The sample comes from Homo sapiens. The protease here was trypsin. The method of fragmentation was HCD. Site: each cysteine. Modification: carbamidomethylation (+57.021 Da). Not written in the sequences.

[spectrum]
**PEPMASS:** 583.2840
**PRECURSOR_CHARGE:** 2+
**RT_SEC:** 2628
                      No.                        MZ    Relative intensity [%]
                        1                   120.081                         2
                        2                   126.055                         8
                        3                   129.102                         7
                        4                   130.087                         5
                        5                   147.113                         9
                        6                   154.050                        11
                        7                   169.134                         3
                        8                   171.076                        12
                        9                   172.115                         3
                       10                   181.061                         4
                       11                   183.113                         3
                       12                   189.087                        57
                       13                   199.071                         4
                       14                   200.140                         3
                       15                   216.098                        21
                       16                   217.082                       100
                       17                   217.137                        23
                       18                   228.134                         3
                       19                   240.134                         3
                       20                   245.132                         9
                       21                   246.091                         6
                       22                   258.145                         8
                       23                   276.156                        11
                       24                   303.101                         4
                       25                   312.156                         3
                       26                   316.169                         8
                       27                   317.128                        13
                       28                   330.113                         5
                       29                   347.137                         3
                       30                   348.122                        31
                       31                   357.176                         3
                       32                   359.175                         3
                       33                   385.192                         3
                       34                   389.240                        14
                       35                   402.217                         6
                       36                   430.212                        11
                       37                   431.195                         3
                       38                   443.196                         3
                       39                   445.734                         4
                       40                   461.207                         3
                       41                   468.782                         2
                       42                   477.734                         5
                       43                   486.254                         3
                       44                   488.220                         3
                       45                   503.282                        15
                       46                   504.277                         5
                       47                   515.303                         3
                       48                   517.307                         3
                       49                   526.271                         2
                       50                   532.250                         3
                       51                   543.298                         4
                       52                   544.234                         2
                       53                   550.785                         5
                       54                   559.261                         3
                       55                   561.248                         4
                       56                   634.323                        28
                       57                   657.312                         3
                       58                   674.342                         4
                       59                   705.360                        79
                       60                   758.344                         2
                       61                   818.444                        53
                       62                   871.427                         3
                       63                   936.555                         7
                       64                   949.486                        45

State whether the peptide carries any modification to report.
Yes, it has deamidation on Q2.

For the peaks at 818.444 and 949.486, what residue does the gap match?
The step is 131.042; methionine (M) has residue mass 131.040 and matches it.

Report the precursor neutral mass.
It comes to 1164.553 Da, via (m/z − 1.00728) × 2.

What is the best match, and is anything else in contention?
SQ(deam)MLAMNIEK
Estimated confidence: confident, 99%

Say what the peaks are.
217.082 b2, 705.360 y6, 189.087 a2, 818.444 y7, 949.486 y8, 348.122 b3, 634.323 y5, 217.137 internal ML-CO, 503.282 y4, 389.240 y3, 317.128 internal AMN, 430.212 internal LAMN, 276.156 y2, 245.132 internal ML, 147.113 y1, 258.145 y2-H2O, 316.169 internal MLA, 129.102 y1-H2O, 246.091 internal MN, 130.087 y1-NH3, 330.113 b3-H2O, 199.071 b2-H2O, 486.254 y4-NH3, 357.176 internal NIE, 359.175 internal MNI, 200.140 internal NI-CO, 461.207 b4, 228.134 internal NI, 488.220 internal MNIE, 443.196 b4-H2O

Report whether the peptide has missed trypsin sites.
It has none.